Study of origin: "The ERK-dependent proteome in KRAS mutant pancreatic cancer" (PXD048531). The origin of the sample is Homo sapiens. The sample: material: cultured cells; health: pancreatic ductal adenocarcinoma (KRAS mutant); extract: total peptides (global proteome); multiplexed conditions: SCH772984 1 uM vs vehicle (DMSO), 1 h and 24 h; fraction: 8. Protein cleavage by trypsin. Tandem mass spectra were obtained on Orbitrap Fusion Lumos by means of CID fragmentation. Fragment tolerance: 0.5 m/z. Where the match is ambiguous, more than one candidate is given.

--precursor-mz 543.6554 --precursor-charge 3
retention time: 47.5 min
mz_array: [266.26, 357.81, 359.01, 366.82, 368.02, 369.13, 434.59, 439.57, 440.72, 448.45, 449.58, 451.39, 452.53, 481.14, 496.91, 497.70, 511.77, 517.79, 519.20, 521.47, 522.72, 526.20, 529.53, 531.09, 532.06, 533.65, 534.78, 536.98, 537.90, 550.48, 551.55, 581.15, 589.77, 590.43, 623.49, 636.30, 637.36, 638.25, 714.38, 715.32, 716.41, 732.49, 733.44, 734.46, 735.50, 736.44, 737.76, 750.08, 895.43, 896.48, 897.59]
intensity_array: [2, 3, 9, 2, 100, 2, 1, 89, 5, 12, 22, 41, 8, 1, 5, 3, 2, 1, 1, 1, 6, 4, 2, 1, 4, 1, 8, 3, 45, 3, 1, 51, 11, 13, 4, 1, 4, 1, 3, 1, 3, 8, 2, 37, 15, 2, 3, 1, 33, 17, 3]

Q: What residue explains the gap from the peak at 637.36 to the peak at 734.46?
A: gap=97.10; residue=proline (P); residue mass=97.05

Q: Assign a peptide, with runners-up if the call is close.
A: {"[+304.2071]-TQPTYPSVK[+304.2071]": 0.99}

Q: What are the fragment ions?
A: 368.02 [y4++], 439.57 [b5-H2O++], 581.15 [b8-H2O++], 537.90 [prec-H2O+++], 451.39 [y1], 734.46 [y4], 895.43 [b5], 449.58 [y5++], 896.48 [b5 13C], 735.50 [y4 13C], 448.45 [b5++], 589.77 [b8++], 359.01 [y4-H2O++], 732.49 [b4], 452.53 [y1 13C], 496.91 [b6++], 637.36 [y3], 550.48 [y2], 357.81 [b4-H2O++], 714.38 [b4-H2O], 733.44 [b4 13C], 366.82 [b4++], 638.25 [y3 13C], 715.32 [b4-H2O 13C], 551.55 [y2 13C]

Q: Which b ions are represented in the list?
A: b4, b5, b6 and b8.

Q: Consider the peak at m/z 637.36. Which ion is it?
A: You are looking at y3 at m/z 637.36, which corresponds to the last 3 residues (SVK), charge 1+.